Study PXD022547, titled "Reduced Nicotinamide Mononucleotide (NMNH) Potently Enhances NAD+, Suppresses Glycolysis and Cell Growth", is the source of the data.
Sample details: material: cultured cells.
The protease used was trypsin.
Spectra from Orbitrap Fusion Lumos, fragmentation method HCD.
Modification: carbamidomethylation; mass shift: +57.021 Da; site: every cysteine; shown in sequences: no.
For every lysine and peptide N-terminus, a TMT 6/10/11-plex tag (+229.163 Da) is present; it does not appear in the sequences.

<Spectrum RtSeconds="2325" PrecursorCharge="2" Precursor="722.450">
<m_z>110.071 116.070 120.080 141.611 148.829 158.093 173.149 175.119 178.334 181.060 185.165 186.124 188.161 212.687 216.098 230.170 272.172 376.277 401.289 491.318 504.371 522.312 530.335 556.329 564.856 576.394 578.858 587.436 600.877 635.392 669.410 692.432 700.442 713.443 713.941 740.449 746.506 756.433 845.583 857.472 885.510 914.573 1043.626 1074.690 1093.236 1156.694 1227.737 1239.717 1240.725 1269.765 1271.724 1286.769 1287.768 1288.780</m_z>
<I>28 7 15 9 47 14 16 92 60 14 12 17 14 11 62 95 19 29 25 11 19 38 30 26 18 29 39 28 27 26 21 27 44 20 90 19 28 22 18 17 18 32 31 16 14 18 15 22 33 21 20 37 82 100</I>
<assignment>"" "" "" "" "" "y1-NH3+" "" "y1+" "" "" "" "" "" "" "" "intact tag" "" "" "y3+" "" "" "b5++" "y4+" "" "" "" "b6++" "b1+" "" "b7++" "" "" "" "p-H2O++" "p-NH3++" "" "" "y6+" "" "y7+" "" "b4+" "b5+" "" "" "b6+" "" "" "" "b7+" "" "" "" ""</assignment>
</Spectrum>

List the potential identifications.
KTPEELLR
Posterior probability: 0.99
Lower-ranked matches: none

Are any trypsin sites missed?
1 altogether: after K1.

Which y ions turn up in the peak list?
y1, y3, y4, y6 and y7.

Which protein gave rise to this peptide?
Charged multivesicular body protein 2a (CHMP2A, O43633), residues 9 to 16.